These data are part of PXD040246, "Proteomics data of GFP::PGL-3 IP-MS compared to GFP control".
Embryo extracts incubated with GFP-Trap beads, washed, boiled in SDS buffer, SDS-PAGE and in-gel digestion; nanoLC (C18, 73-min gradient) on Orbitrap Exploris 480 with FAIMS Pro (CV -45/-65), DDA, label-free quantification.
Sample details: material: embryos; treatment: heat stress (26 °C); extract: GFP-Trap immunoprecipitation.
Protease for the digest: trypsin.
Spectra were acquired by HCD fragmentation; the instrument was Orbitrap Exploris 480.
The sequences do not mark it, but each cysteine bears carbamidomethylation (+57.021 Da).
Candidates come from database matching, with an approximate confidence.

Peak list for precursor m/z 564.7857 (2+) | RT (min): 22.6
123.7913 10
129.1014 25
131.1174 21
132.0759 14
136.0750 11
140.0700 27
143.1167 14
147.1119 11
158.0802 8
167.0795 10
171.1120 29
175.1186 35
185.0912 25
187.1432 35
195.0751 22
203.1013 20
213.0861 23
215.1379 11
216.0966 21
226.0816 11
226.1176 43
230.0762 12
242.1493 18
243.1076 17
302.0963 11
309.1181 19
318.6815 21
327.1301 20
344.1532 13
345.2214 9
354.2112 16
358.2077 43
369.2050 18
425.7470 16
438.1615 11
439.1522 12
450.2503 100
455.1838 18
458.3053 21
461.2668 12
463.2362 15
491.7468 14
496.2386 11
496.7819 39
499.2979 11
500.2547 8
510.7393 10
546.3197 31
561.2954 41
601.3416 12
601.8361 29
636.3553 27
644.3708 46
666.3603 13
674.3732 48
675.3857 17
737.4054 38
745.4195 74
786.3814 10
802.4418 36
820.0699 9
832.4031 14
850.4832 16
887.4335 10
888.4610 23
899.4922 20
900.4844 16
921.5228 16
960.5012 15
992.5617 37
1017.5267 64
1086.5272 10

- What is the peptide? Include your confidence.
  DNPQISEGIR
Certainty: 99%

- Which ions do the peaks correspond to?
  y1 175.12 | b2 230.08 | b3-H2O 309.12 | b3 327.13 | y3 345.22 | b4-NH3 438.16 | y8++ 450.25 | b4 455.18 | y5 561.30 | y6 674.37 | y7 802.44 | y8 899.49

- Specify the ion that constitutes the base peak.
  The peak at m/z 450.2503 is the ion y8++, which here means the last 8 residues (PQISEGIR), charge 2+.